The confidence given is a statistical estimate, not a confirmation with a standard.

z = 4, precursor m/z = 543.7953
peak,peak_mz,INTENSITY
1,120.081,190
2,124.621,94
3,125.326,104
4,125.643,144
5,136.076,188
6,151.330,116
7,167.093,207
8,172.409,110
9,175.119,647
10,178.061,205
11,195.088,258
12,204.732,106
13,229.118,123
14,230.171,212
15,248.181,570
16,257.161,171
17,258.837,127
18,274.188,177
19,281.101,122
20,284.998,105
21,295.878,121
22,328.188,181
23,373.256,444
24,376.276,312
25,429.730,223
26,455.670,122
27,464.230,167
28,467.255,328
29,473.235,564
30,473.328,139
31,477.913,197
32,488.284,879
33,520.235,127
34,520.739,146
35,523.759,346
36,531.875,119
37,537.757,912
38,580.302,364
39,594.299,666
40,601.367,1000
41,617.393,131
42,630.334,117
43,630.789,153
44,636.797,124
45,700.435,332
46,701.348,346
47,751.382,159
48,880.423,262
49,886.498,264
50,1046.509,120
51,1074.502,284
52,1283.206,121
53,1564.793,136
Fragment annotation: 175.119 (y1), 274.188 (y2), 373.256 (y3), 488.284 (y4), 601.367 (y5), 700.435 (y6), 886.498 (y8), 473.235 (b7^2+), 1074.502 (b8), 537.757 (b8^2+), 594.299 (b9^2+), 701.348 (b11^2+), 257.161 (y2-NH3), 464.230 (b7-H2O^2+), 1046.509 (a8), 229.118 (int(LD)), 328.188 (int(LVD)), 136.076 (Y immonium), 230.171 (tag ion)
First choice: [+229.1629]-GHYTEGAELVDAVLDVVR (firm)
Mods: a TMT 6/10/11-plex tag on the N-terminus | Calculated monoisotopic mass: 2171.1425 Da | Mass error: +4.4 ppm | Protein match: Tubulin beta-4A chain (Tubb4a, Q9D6F9) | Position in protein: 104-121 | Residues whose order the peaks leave open: G1-A7

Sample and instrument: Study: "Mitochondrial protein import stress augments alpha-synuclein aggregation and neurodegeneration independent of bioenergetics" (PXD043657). Organism: Mus musculus. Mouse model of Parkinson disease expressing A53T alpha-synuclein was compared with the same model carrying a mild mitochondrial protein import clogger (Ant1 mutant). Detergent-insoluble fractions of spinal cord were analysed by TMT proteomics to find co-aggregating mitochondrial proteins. Experimental condition: material: spinal cord, Triton X-100 insoluble fraction; extract: 0.5% Triton X-100 insoluble fraction. Digestion: trypsin. MS used: Orbitrap Fusion Lumos.